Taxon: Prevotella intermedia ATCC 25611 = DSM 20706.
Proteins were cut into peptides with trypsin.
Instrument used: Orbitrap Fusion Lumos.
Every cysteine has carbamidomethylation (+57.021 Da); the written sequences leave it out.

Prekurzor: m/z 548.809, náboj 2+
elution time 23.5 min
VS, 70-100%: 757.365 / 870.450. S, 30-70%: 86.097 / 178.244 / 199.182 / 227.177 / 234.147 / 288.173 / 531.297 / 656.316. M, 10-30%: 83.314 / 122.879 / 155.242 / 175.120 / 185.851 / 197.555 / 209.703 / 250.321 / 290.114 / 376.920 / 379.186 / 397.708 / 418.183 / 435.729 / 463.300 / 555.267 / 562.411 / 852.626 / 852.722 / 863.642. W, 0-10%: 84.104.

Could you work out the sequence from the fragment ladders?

Converting the precursor at m/z 548.809 (2+) to neutral mass gives 1095.603 Da.

Take water plus a proton (19.018) as the start and read the y series from the C-terminus:
y1 175.120: +156.102 = R
y? 555.267: +380.147 = a gap, left open
y? 656.316: +101.049 = T
y? 757.365: +101.049 = T
y? 870.450: +113.085 = L/I
From the end of the y ladder to the whole peptide (MH+): 226.16 = possibly L/I + L/I

These singly charged ions give only part of the sequence: [226.16 Da]LTT[380.147 Da]R. L is written for L/I.

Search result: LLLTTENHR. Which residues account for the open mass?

- LL: calculated 226.168, observed 226.16
- ENH: calculated 380.144, observed 380.147
Peptide mass: 1095.604 Da (calculated).

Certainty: 99%
Peak annotations: 175.120 y1, 555.267 y4, 656.316 y5, 757.365 y6, 379.186 y6^2, 870.450 y7, 435.729 y7^2, 227.177 b2, 199.182 a2, 86.097 immonium L/I